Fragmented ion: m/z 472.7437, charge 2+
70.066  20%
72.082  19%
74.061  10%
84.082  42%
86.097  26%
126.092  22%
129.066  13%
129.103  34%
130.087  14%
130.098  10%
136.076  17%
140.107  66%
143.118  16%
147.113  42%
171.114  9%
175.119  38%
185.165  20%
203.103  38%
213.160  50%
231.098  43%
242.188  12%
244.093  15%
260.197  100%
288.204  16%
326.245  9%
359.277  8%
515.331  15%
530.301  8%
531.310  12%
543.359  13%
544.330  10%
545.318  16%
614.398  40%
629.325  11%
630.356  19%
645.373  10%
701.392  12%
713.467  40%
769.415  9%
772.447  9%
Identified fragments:
  175.119 y1
  515.331 y4
  630.356 y5
  701.392 y6
  129.066 b2
  244.093 b3
  72.082 V immonium
  86.097 L/I immonium
Call: AGDADLQVR
Probability correct: 99%
Modifications: none
Calculated monoisotopic mass: 943.4723 Da
Error: +0.6 ppm
Explained intensity: 17%
Cleavages seen: 5 of 8
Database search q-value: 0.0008
Protein: Carbohydrate sulfotransferase 14 (CHST14, Q8NCH0)
Measured neutral mass: 943.473 Da

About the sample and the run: organism=Homo sapiens. Sample details: strain: U2OS; material: cells (histone gel bands from total extract). Cleavage enzyme: trypsin. MS/MS on Q Exactive HF, fragmentation by HCD.